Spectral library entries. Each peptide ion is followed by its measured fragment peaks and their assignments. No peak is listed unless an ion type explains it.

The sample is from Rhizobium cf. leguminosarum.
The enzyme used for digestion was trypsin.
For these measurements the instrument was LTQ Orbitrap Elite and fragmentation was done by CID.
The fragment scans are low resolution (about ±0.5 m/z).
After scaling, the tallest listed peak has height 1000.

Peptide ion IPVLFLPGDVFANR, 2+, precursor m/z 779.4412
add_peak(1348.5, 30) = y12+i
add_peak(1347.7, 35) = y12
add_peak(1249.6, 63) = y11+i
add_peak(1248.6, 110) = y11
add_peak(1136.4, 111) = y10+i
add_peak(1135.5, 255) = y10
add_peak(1051.5, 12) = b10
add_peak(989.4, 98) = y9+i
add_peak(988.4, 310) = y9
add_peak(952.4, 34) = b9
add_peak(876.3, 324) = y8+i
add_peak(875.3, 1000) = y8
add_peak(761.2, 24) = y7-NH3
add_peak(722.8, 75) = y13^2
add_peak(684.3, 73) = b6+i
add_peak(683.3, 269) = b6
add_peak(655.3, 63) = a6
add_peak(607.2, 25) = y5+i
add_peak(606.2, 77) = y5
add_peak(571.2, 66) = b5+i
add_peak(570.2, 289) = b5
add_peak(542.2, 67) = a5
add_peak(507.1, 18) = y4
add_peak(429.1, 35) = y8-H2O^2
add_peak(423.1, 61) = b4
add_peak(395.1, 24) = a4
add_peak(360.1, 18) = y3
add_peak(310.0, 77) = b3
Certainty: 0.98

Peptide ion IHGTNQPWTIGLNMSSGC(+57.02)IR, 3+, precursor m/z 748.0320
add_peak(1148.5, 135) = b10
add_peak(1095.5, 124) = y10+i
add_peak(1094.4, 405) = y10
add_peak(1037.5, 106) = y9
add_peak(1035.4, 247) = b9
add_peak(925.3, 188) = y8+i
add_peak(924.3, 480) = y8
add_peak(869.3, 119) = b16^2
add_peak(860.3, 164) = y15^2 or b16-H2O^2
add_peak(825.8, 230) = b15^2
add_peak(811.2, 215) = y7+i
add_peak(810.3, 322) = y7
add_peak(796.5, 135) = y14^2
add_peak(782.3, 348) = b14^2
add_peak(730.2, 193) = b7-H2O
add_peak(716.8, 319) = b13^2
add_peak(680.3, 265) = y6+i
add_peak(679.2, 1000) = y6
add_peak(659.7, 279) = b12^2
add_peak(651.2, 317) = b6
add_peak(603.2, 288) = b11^2
add_peak(593.2, 147) = y5+i
add_peak(592.2, 467) = y5
add_peak(547.6, 135) = y10^2
add_peak(518.1, 213) = b9^2
add_peak(505.1, 377) = y4
Certainty: 0.99